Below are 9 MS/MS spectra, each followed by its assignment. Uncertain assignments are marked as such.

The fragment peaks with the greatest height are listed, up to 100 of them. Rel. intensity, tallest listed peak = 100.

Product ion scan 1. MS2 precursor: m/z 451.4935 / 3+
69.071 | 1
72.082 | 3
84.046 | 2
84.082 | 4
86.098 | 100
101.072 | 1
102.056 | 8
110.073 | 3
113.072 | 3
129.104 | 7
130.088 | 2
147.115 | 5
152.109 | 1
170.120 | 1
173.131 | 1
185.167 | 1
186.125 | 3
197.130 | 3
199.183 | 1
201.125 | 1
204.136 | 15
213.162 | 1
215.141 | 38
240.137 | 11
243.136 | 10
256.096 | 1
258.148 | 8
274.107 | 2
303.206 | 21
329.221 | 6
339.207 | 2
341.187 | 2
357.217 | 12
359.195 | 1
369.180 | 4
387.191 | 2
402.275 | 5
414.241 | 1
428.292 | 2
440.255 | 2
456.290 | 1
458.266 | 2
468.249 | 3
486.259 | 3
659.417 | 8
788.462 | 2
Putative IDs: none found

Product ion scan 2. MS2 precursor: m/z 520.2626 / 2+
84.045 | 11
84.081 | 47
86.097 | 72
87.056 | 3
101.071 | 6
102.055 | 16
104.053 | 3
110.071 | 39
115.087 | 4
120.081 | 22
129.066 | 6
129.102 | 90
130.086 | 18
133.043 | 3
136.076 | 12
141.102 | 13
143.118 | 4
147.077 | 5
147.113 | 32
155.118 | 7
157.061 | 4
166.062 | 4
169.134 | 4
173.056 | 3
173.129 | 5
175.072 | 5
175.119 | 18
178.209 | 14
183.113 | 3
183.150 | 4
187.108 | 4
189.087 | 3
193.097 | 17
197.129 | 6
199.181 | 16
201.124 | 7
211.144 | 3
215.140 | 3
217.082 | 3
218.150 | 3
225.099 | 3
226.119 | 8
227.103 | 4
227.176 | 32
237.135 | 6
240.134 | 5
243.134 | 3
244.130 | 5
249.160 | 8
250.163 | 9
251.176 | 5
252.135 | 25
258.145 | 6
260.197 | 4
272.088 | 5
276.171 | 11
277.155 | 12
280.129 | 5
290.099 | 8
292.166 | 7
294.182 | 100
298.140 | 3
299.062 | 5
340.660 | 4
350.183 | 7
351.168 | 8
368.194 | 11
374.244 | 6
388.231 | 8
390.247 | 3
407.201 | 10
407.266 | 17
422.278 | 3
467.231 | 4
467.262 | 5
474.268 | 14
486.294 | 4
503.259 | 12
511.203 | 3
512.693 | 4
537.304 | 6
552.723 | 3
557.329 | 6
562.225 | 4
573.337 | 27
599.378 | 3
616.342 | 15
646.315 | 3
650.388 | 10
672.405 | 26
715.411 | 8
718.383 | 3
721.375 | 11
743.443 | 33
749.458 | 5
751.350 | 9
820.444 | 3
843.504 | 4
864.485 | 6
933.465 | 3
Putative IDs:
1. YIY[+79.9663]LLFK (0.95)
2. Y[+79.9663]IYLLFK (0.05)
Same sequence; the site is what is uncertain.
What each peak is under the best match: {"147.113": "y1", "294.182": "y2", "407.266": "y3", "277.155": "b2", "129.102": "y1-H2O", "130.086": "y1-NH3", "276.171": "y2-H2O", "390.247": "y3-NH3", "249.160": "a2", "374.244": "int. LLF", "84.081": "Imm-K-NH3", "86.097": "Imm-L/I", "120.081": "Imm-F", "136.076": "Imm-Y"}

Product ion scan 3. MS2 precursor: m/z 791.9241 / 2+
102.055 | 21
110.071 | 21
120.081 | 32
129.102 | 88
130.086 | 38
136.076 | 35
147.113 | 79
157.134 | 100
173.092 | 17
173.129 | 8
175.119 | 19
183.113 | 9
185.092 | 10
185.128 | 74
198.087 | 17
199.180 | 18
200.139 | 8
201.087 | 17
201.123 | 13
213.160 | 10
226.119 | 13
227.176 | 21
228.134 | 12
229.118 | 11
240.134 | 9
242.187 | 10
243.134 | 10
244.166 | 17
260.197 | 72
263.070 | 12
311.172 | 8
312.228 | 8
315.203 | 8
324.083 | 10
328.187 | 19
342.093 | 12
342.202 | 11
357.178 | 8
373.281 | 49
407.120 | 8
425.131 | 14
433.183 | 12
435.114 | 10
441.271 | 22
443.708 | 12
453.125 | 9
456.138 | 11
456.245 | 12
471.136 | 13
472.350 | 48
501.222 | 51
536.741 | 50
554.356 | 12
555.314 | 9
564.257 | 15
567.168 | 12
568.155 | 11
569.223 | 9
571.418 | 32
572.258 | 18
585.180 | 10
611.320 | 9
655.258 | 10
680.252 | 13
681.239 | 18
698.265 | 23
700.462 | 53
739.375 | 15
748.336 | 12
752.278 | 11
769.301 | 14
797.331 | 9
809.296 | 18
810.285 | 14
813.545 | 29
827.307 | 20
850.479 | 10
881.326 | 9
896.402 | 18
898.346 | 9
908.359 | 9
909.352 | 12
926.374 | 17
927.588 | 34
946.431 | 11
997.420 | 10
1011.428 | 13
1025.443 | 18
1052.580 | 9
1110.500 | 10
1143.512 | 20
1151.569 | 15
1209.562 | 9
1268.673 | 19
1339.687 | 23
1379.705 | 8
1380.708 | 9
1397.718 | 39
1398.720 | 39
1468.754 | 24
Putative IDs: unidentified

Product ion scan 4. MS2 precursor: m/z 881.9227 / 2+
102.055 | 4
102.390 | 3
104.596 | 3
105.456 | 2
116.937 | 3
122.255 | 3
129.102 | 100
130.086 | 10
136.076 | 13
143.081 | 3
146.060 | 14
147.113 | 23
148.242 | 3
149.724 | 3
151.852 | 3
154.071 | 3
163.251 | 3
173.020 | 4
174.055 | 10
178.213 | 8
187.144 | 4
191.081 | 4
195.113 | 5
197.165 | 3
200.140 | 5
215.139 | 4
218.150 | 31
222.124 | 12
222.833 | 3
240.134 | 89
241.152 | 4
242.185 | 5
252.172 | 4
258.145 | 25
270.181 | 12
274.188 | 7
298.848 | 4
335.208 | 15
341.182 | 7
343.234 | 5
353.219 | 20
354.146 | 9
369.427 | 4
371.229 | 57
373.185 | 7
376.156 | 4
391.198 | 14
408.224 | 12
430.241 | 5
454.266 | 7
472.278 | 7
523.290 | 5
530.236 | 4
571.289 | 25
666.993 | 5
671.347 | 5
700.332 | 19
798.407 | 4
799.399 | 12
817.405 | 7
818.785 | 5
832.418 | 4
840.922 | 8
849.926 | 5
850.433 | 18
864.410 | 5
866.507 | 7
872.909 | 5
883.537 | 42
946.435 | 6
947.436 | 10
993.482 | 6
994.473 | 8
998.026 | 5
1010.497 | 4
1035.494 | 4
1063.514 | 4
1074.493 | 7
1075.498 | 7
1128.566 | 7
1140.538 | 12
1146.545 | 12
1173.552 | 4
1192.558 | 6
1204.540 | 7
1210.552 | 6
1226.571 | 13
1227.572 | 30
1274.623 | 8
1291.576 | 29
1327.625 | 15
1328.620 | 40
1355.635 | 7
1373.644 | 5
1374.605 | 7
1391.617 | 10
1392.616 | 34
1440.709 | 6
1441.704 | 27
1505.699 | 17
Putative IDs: not identified

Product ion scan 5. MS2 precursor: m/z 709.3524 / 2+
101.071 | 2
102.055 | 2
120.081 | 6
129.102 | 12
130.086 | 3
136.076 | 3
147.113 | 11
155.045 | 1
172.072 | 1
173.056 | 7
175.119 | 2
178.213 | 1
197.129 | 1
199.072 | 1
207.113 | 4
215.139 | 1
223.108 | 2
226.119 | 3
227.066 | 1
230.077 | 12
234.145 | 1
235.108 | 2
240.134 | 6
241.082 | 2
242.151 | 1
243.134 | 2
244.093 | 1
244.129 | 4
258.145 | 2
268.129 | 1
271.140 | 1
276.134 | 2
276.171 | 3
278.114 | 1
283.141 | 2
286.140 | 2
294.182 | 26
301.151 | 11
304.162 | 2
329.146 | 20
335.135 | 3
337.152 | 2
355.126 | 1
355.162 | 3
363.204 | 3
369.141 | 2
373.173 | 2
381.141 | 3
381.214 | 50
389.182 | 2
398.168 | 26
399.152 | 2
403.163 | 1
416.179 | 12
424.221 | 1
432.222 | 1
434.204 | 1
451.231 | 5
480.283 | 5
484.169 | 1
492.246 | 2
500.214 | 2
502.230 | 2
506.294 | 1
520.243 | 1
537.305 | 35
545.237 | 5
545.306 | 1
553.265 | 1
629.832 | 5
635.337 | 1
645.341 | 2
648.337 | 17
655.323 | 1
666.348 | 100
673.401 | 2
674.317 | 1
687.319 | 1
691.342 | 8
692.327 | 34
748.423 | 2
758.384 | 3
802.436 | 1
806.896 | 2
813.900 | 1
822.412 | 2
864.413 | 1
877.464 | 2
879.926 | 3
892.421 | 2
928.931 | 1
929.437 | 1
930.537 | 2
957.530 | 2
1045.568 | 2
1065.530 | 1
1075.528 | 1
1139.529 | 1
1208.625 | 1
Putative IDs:
1. LFYLEY[+79.9663]KSFK (0.70)
2. LFY[+79.9663]LEYKSFK (0.20)
3. LFYLEYKS[+79.9663]FK (0.05)
Same sequence; the site is what is uncertain.
What each peak is under the best match: {"147.113": "y1", "294.182": "y2", "381.214": "y3", "424.221": "b3", "537.305": "b4", "666.348": "b5", "129.102": "y1-H2O", "130.086": "y1-NH3", "276.171": "y2-H2O", "363.204": "y3-H2O", "1139.529": "y8-H2O", "648.337": "b5-H2O", "207.113": "int. SF-CO", "215.139": "int. LE-CO", "235.108": "int. SF", "243.134": "int. LE", "553.265": "int. FYLE", "102.055": "Imm-E", "120.081": "Imm-F", "136.076": "Imm-Y"}

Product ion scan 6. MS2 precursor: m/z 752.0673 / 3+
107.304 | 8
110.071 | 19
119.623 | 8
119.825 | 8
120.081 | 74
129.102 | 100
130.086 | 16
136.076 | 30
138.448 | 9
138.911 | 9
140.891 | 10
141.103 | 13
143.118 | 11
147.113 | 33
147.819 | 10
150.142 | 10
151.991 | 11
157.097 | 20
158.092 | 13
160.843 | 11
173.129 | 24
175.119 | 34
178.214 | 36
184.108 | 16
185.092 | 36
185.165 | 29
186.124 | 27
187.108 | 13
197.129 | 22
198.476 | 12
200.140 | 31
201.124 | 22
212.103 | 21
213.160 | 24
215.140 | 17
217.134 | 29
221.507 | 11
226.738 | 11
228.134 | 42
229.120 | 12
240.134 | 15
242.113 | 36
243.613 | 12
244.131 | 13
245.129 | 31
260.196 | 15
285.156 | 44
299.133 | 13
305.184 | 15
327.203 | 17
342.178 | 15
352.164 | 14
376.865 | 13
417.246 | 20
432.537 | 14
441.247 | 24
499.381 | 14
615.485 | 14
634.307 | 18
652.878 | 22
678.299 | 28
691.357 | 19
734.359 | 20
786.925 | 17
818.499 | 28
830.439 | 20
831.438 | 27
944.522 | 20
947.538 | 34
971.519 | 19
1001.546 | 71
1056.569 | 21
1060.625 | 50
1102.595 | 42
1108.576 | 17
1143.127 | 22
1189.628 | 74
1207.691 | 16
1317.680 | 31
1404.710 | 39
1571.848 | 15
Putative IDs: not identified

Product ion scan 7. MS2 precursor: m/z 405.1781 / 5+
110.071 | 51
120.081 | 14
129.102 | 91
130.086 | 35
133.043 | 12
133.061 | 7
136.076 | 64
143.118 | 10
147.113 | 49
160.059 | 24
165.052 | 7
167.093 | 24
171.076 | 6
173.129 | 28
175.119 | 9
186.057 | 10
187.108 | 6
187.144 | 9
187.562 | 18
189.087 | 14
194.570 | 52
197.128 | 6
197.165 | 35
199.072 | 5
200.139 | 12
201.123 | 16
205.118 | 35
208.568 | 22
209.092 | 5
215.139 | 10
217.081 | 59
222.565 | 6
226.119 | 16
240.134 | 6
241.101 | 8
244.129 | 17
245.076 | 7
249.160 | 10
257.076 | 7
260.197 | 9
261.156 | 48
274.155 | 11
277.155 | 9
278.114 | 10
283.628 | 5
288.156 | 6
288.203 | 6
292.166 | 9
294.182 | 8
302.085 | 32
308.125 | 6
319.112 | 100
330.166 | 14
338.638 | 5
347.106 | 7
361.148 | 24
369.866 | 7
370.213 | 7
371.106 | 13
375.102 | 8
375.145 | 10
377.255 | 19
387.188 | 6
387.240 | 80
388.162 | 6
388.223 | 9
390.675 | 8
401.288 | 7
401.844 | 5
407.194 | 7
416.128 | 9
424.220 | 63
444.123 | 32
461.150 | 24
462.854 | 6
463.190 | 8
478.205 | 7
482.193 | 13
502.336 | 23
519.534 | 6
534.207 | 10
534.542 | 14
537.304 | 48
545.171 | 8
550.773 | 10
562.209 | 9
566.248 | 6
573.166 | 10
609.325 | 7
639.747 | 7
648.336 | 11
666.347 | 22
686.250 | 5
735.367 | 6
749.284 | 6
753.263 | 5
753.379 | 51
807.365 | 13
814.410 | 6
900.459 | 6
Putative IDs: unassigned

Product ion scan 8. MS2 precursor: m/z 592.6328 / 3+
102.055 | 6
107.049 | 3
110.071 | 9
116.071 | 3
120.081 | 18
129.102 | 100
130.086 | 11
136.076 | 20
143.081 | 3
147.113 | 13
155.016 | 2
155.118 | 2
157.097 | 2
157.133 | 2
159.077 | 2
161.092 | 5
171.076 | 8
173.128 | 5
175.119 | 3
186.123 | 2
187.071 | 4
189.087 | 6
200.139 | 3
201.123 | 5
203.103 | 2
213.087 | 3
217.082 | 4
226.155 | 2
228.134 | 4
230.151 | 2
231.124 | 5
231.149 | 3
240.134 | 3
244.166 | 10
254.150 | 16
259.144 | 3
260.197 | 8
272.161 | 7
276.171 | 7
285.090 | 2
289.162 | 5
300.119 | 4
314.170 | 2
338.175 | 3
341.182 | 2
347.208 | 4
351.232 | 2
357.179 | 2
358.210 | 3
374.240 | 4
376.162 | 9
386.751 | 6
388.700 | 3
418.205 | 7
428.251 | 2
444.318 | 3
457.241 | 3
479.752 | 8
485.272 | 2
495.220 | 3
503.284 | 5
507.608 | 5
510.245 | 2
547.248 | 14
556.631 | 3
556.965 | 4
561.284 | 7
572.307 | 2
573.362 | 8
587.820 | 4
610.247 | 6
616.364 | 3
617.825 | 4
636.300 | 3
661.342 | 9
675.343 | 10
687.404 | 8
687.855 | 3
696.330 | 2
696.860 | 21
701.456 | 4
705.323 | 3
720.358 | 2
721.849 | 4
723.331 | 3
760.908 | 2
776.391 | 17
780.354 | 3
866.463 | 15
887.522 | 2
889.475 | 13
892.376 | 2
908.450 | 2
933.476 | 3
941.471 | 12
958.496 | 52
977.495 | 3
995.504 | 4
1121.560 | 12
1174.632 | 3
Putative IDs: not identified

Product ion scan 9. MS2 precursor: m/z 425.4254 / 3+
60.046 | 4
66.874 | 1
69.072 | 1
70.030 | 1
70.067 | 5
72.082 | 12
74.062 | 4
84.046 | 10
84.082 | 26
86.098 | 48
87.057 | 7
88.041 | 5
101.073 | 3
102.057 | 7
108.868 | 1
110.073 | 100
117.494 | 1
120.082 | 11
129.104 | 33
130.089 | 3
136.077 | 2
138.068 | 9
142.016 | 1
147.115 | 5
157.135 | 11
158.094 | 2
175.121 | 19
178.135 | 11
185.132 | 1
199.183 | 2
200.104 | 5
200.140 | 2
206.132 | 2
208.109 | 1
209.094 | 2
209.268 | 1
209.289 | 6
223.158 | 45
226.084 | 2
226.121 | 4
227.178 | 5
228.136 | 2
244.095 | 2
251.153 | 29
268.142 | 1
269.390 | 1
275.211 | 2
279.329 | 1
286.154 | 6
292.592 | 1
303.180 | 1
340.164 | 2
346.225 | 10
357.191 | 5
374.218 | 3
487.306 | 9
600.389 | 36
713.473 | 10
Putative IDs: unknown

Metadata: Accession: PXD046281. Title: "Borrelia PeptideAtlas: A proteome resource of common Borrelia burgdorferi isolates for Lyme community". In terms of species, the sample is from Borreliella burgdorferi.